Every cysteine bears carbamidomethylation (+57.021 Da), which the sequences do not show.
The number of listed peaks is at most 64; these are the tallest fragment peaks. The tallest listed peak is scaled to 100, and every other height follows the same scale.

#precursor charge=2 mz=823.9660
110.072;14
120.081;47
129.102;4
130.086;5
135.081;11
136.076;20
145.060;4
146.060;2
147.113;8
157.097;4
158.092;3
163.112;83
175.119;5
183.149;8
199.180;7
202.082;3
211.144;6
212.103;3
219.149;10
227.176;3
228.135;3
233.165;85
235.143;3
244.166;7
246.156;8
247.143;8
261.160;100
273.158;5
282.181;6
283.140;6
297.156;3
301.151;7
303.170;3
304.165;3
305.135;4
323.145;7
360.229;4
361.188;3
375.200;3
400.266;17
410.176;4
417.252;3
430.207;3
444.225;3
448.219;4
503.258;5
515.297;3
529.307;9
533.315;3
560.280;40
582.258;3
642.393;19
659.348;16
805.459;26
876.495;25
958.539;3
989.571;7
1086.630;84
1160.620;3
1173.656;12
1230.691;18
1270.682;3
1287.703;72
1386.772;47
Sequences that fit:
1) IFVGGSPLAYIERPK (prob. 0.99)
Mods: none
Chemical formula: C78H123N19O20
Error: -1.1 ppm
Protein's organism: Synechococcus sp.
Precursor neutral mass: 1645.917 Da
Residues whose order the peaks leave open: I1-F2
Fragment ions:
147.113 y1
244.166 y2
400.266 y3
529.307 y4
642.393 y5
805.459 y6
876.495 y7
989.571 y8
1086.630 y9
1173.656 y10
1230.691 y11
1287.703 y12
1386.772 y13
261.160 b2
360.229 b3
417.252 b4
129.102 y1-18
130.086 y1-17
1270.682 y12-17
233.165 a2
145.060 internal-GS
157.097 internal-VG
183.149 internal-PL-28
202.082 internal-GGS
211.144 internal-PL
219.149 internal-FV-28
247.143 internal-FV
282.181 internal-PLA
301.151 internal-VGGS
304.165 internal-FVG
361.188 internal-FVGG
120.081 Imm-F
136.076 Imm-Y

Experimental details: Species sampled: Synechococcus elongatus PCC 7942 = FACHB-805. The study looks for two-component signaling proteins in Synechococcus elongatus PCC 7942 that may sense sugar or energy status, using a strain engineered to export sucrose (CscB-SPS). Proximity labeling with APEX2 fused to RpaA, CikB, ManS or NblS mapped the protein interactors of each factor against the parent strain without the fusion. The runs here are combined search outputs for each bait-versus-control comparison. Sample details: strain: PCC 7942; material: cells; genotype: sucrose export strain (CscB-SPS); extract: streptavidin-enriched biotinylated proteins; comparison: CikB-APEX2 bait versus parent strain without fusion. The protein sample was treated with trypsin for digestion. Instrument for these spectra: Q Exactive. Processing: isotope clusters collapsed and converted to charge 1; other peaks left as measured.